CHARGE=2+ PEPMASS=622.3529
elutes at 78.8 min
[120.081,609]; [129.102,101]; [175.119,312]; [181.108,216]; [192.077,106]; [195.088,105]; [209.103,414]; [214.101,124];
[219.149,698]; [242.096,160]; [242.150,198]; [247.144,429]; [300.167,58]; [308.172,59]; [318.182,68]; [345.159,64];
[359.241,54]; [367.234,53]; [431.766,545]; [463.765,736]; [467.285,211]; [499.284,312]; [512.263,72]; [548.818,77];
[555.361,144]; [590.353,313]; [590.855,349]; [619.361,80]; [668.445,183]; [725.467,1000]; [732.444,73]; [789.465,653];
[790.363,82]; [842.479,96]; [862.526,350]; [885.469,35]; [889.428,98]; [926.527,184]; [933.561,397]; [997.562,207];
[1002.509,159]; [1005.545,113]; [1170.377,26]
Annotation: y1 +R = 175.119, y3 +LA = 359.241, y5 +M[Oxidation]I = 619.361, y6 +L = 732.444, y7 +G = 789.465, y8 +H = 926.527, y8++ = 463.765, y9 +A = 997.562, y9++ = 499.284, y10++ +V = 548.818, b2 +FV = 247.144, b3 +A = 318.182, b5 +HG = 512.263, b8 +LM[Oxidation]I = 885.469, y5-CH4SO = 555.361, y6-CH4SO = 668.445, y7-CH4SO = 725.467, y8-CH4SO = 862.526, y8-CH4SO++ = 431.766, y9-CH4SO = 933.561, y9-CH4SO++ = 467.285, a2 = 219.149, precursor-CH4SO++ = 590.353, internal AH-CO = 181.108, internal HG = 195.088, internal AH = 209.103, internal VAH = 308.172, imm F = 120.081, precursor-CH4SO++ M+1 = 590.855
Candidate: FVAHGLM[Oxidation]ILAR (very strong)
Modified residues: oxidation on M7 | Formula: C57H94N16O13S | Theoretical neutral mass: 1242.6907 Da | Error: +0.4 ppm | Matched intensity: 86% | Backbone bonds with an ion: 8 of 10 | From protein: DNA topoisomerase 3-alpha (TOP3A, Q13472) | Location: 465-475 | Species: Homo sapiens

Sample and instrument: Sampled organism(s): Homo sapiens. Conditions of this sample: strain: MDA-MB-231; material: cell lysate; extract: RNA pull-down with biotinylated antisense probe, on-bead tryptic digest. Peptides were produced with trypsin as the protease. Spectra were recorded on Orbitrap Exploris 480 using HCD fragmentation.